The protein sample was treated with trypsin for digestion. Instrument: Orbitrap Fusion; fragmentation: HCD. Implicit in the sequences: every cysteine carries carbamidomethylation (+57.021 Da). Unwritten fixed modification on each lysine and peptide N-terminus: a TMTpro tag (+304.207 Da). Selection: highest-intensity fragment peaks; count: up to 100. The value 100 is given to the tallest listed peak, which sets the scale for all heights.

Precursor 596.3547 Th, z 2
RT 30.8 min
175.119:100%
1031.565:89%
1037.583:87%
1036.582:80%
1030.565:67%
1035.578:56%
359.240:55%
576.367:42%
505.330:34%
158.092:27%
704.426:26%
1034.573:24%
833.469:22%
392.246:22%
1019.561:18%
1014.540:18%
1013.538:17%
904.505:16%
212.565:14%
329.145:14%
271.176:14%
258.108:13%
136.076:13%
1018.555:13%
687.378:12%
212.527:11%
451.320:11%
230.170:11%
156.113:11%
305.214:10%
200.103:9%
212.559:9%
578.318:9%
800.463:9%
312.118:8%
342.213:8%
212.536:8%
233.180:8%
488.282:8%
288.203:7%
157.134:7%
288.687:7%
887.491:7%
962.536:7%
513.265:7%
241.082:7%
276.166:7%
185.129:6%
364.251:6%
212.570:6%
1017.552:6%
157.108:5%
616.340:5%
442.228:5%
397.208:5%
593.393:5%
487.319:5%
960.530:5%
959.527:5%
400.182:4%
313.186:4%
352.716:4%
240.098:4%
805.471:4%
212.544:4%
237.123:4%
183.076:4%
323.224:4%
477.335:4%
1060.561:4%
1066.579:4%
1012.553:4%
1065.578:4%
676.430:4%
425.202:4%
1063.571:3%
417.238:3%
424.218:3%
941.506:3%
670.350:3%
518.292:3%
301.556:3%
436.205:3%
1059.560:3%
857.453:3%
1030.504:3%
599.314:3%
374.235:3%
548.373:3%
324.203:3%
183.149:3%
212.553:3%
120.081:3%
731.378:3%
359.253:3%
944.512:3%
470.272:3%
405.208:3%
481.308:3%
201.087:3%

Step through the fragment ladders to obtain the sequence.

Neutral precursor mass: 1190.695 Da, from m/z 596.3547 at charge 2+.

y ladder as read from the C-terminus, with water plus a proton (19.018) as the base:
y1 175.119: +156.101 = R
y2 288.203: +113.084 = L/I
y3 359.240: +71.037 = A
y4 488.282: +129.042 = E
y5 616.340: +128.058 = Q
y6 687.378: +71.038 = A
y7 800.463: +113.085 = L/I
What remains between the final y ion and the whole peptide (MH+)? 391.24 = S with the terminal +304.21

b ladder from the N-terminus, baseline proton = 1.007:
b1 392.246: +391.239 = S with the terminal +304.21
b2 505.330: +113.084 = L/I
b3 576.367: +71.037 = A
b4 704.426: +128.059 = Q
b5 833.469: +129.043 = E
b6 904.505: +71.036 = A
(MH+ - H2O) less the final b ion: 269.19 = a gap that could be L/I + R

The peptide assignment is SLAQEALR, for which the calculated mass is 1190.694 Da. Telling L from I takes more than these masses.

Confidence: 0.99
Fragment matches: 175.119 -> y1; 288.203 -> y2; 359.240 -> y3; 488.282 -> y4; 616.340 -> y5; 687.378 -> y6; 800.463 -> y7; 392.246 -> b1; 505.330 -> b2; 576.367 -> b3; 704.426 -> b4; 833.469 -> b5; 904.505 -> b6; 157.108 -> y1-H2O; 158.092 -> y1-NH3; 271.176 -> y2-NH3; 342.213 -> y3-NH3; 470.272 -> y4-H2O; 599.314 -> y5-NH3; 670.350 -> y6-NH3; 487.319 -> b2-H2O; 364.251 -> a1; 477.335 -> a2; 548.373 -> a3; 676.430 -> a4; 805.471 -> a5; 313.186 -> internal LAQ; 329.145 -> internal AQE; 400.182 -> internal AQEA; 442.228 -> internal LAQE; 305.214 -> whole tag